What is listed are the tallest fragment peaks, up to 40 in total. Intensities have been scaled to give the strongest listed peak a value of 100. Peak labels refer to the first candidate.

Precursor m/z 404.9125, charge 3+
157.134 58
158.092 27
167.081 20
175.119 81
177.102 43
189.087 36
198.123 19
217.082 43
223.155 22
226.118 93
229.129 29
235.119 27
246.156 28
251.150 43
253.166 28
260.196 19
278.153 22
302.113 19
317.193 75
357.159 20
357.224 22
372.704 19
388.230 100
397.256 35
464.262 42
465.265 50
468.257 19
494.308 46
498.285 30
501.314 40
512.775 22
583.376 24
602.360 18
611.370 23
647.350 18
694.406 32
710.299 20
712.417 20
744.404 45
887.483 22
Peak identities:
158.092	y1-NH3
175.119	y1
229.129	y2-NH3
246.156	y2
253.166	b2-NH3
317.193	y3
388.230	y4
498.285	b4
501.314	y5
583.376	a5
602.360	y6
611.370	b5
694.406	b6-H2O
712.417	b6
Peptide call: LRPMLTLAAAR, probability 99%
Modifications: none; Intensity explained: 40%; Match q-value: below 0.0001; From protein: Octaprenyl diphosphate synthase (ddsA, Q5LX97); Location: 55-65

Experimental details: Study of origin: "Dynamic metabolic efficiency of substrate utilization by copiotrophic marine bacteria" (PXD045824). The study's record names Alteromonas macleodii and Ruegeria pomeroyi DSS-3. Two copiotrophic marine bacteria, Ruegeria pomeroyi DSS-3 and Alteromonas macleodii MIT1002, were grown in batch culture on glucose, acetate, or both at equal carbon equivalents. Growth, uptake, respiration and gene and protein expression were followed through the growth cycle to understand determinants of bacterial growth and carbon use efficiency. Proteomes of biological triplicates were measured by label-free LC-MS/MS. The sample: strain: DSS-3; material: cells; medium: glucose + acetate. Digestion of the proteins employed trypsin. Instrument = Orbitrap Fusion.